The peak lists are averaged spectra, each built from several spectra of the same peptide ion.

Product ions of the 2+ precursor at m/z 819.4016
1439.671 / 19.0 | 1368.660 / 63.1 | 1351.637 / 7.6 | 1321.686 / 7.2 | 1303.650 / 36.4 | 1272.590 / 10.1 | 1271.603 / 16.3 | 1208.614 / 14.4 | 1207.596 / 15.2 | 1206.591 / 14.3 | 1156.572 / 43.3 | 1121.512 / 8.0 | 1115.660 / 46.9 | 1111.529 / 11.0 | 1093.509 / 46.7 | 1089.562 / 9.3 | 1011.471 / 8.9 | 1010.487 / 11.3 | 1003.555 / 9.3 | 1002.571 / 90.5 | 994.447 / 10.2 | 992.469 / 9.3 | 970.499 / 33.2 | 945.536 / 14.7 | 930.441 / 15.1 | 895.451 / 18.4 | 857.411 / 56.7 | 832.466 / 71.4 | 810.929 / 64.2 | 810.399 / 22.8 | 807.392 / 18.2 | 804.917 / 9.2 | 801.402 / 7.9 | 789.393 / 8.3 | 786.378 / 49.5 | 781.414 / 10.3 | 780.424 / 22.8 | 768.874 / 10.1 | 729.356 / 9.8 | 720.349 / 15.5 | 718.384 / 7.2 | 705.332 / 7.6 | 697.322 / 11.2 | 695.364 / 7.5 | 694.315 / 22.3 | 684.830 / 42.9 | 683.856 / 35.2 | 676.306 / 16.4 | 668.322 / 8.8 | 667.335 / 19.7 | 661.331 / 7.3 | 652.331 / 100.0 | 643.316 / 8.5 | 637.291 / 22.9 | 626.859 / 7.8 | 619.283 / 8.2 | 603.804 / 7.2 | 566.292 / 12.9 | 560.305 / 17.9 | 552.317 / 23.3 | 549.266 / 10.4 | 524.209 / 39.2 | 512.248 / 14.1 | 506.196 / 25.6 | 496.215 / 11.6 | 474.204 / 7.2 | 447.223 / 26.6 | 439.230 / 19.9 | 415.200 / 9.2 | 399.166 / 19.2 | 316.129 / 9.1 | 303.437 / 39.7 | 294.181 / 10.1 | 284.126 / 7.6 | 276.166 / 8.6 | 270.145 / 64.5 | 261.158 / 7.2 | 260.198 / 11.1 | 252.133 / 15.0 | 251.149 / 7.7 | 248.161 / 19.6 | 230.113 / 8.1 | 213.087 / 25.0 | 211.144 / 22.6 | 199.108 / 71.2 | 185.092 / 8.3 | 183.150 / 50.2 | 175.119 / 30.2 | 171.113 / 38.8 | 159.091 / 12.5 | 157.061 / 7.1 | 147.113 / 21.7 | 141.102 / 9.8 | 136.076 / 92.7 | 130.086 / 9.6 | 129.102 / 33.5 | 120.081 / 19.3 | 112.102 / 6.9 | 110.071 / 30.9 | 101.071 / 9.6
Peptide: TPAPDWLAGYW[Trp->Kynurenin]QTK (prob. 99%)
Modifications: oxidation to kynurenine on W11; Chemical formula: C77H108N18O22; Monoisotopic mass: 1636.7886 Da; Intensity explained: 37%
Peak assignments: Q immonium at 101.071, y1-H2O at 129.102, y1-NH3 at 130.086, Y immonium at 136.076, y1 at 147.113, W immonium at 159.091, a2 at 171.113, b2 at 199.108, y2 at 248.161, b3-H2O at 252.133, b3 at 270.145, int. APD at 284.126, int. PDW at 399.166, int. DWL at 415.200, int. PDWL at 512.248, y4-NH3 at 549.266, y4 at 566.292, y11 2+ at 684.830, y12 2+ at 720.349, y5 at 729.356, y13 2+ at 768.874, y6 at 786.378, precursor-H2O 2+ at 810.399, y7 at 857.411, y8 at 970.499, y9 at 1156.572, y10 at 1271.603, y10 13C at 1272.590, y11-NH3 at 1351.637, y11 at 1368.660

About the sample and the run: The sample under study is from Escherichia coli. Fragmentation was carried out by HCD.